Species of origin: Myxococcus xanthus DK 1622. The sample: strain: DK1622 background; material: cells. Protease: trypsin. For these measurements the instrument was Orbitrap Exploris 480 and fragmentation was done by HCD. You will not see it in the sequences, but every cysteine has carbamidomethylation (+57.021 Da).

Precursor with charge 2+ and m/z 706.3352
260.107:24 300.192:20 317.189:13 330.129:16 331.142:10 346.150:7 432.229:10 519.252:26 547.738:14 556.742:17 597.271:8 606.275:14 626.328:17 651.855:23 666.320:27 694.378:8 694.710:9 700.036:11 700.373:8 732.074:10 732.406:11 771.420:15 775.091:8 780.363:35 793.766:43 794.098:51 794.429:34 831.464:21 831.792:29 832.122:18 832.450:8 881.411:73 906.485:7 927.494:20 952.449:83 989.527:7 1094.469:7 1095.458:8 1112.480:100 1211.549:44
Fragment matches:
317.189	y3
519.252	y5
666.320	y6
780.363	y7
881.411	y8
952.449	y9
1112.480	y10
556.742	y10 2+
1211.549	y11
606.275	y11 2+
300.192	b3
1094.469	y10-H2O
547.738	y10-H2O 2+
597.271	y11-H2O 2+
260.107	internal-VC
331.142	internal-VCA
Rank 1: SIVCATNFSDAAR, probability 0.99
Modified residues: only the fixed ones
Chemical formula: C58H94N18O21S
Calculated mass: 1410.6562 Da
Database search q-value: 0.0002
Species: Myxococcus xanthus
Order not shown by the fragments: S1-I2, S9-D10, A11-R13